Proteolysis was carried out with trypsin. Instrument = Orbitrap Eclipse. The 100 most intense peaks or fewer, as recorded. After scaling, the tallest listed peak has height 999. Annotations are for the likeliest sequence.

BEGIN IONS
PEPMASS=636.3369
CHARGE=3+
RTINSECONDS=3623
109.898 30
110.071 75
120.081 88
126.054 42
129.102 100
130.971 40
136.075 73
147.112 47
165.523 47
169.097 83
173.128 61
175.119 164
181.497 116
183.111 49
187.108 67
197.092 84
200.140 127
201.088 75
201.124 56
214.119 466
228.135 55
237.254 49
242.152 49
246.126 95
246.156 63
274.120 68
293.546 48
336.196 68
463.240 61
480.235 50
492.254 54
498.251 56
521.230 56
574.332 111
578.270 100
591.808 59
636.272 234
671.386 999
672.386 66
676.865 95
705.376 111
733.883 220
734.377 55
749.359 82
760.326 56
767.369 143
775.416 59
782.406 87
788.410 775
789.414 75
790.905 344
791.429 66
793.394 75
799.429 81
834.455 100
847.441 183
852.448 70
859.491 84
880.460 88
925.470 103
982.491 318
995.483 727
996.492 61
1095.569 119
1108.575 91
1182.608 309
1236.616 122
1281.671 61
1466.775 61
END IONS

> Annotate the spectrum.
175.119 y1, 246.156 y2, 574.332 y6, 671.386 y7, 336.196 y7(2+), 799.429 y8, 492.254 b4, 767.369 b7, 880.460 b8, 995.483 b9, 498.251 b9(2+), 1108.575 b10, 1236.616 b11, 782.406 y8-NH3, 749.359 b7-H2O, 242.152 int(AGL), 120.081 immonium F, 672.386 y7 iso1, 996.492 b9 iso1

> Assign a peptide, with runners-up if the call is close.
RTFSSSTLDLQPSAGLAR
Conf.: 99%
Alternatives: none in contention